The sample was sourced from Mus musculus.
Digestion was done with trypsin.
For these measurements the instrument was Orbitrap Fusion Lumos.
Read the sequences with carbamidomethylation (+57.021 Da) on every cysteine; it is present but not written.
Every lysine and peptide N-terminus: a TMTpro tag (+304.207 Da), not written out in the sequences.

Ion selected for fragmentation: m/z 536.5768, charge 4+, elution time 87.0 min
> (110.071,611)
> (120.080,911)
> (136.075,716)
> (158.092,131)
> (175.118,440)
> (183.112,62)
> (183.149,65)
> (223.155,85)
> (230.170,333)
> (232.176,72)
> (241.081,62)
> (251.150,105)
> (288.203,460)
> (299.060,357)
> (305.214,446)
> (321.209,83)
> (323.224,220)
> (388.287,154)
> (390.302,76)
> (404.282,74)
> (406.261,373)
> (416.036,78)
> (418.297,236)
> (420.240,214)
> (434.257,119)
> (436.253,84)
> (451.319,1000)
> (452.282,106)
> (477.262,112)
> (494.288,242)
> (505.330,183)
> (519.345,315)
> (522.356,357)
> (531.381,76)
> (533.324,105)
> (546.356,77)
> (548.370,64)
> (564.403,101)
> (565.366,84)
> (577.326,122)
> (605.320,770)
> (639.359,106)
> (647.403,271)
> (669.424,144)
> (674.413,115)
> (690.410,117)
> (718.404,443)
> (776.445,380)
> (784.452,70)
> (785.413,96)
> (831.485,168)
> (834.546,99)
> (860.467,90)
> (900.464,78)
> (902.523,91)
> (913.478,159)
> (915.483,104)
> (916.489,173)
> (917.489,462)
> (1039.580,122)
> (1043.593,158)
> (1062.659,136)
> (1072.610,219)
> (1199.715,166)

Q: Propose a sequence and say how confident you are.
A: DGQLLIHLDLNRK - very strong

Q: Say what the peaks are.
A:
* 110.071 = immonium H
* 305.214 = tag ion
* 420.240 = b1
* 451.319 = y1
* 477.262 = b2
* 577.326 = a3
* 605.320 = b3
* 690.410 = a4
* 718.404 = b4
* 831.485 = b5
* 834.546 = y4
* 1062.659 = y6
* 1199.715 = y7